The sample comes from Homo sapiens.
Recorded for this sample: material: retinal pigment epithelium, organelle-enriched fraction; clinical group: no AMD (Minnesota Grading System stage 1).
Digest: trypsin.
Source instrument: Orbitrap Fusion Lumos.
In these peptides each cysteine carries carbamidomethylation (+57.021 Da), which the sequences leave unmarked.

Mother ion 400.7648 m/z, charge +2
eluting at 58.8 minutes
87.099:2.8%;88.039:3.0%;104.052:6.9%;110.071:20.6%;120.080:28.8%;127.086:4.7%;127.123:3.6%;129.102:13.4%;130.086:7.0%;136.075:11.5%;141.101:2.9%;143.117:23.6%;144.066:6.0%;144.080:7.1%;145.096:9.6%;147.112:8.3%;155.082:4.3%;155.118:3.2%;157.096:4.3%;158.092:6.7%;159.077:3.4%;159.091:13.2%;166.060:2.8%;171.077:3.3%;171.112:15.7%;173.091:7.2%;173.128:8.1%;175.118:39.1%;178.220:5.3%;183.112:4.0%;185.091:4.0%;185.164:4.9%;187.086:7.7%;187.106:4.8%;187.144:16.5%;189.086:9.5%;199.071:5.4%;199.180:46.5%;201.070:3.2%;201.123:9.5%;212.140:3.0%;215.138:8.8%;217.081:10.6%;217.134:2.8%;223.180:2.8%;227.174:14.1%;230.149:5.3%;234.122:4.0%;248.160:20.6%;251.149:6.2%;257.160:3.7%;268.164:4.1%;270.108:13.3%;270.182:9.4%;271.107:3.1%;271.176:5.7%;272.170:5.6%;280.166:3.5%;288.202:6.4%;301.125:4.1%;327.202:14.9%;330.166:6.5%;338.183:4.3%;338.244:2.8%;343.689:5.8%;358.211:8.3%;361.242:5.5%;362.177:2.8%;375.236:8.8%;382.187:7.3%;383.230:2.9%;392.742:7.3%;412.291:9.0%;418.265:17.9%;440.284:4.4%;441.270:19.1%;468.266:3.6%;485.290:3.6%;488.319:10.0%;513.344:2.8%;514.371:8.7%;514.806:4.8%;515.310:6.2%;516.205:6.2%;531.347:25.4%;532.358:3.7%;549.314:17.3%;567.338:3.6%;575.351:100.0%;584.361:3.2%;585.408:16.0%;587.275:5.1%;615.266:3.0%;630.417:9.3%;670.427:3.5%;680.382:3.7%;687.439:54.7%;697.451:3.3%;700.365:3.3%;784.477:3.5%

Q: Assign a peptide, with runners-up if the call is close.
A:
1. IGVLGITK	very strong, 99%

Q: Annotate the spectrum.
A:
y1: 147.112
y2: 248.160
y3: 361.242
y4: 418.265
y5: 531.347
y6: 630.417
y7: 687.439
b2: 171.112
b3: 270.182
b5: 440.284
y1-H2O: 129.102
y1-NH3: 130.086
y2-H2O: 230.149
y4-NH3^2: 201.123
a2: 143.117
a5: 412.291
internal-GVLG: 327.202